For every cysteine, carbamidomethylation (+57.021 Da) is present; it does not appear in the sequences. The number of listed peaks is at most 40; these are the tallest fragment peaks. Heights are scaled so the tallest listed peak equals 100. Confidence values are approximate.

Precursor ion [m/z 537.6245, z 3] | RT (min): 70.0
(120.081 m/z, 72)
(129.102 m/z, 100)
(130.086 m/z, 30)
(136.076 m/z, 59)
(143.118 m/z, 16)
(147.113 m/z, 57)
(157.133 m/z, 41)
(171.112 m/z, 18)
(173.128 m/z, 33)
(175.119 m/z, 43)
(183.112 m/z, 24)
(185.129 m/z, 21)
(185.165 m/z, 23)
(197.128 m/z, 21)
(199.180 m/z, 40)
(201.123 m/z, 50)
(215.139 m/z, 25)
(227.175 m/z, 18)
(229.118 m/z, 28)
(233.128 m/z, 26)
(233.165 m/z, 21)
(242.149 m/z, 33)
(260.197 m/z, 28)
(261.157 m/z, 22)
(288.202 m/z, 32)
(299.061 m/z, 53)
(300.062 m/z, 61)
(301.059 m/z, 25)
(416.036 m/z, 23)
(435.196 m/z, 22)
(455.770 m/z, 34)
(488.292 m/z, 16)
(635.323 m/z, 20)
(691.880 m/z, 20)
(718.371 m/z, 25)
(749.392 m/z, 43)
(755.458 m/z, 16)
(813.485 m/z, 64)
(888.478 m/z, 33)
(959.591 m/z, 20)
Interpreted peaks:
129.102,y_1-H2O+
130.086,y_1-NH3+
147.113,y_1+
201.123,a_2+
215.139,y_4-NH3++
229.118,b_2+
260.197,y_2+
691.880,y_13++
749.392,y_14++
Proposed sequence: IDQSILTGESVSVIK + a sodium ion in place of a proton (+21.982 Da) (site open) 40%

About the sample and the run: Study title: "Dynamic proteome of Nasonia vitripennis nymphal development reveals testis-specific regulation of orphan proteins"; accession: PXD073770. The sample was taken from Nasonia vitripennis. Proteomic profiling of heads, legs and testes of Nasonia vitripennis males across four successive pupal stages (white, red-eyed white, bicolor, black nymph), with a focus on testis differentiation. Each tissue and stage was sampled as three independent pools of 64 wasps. Protease for the digest: trypsin. Instrument: Q Exactive HF.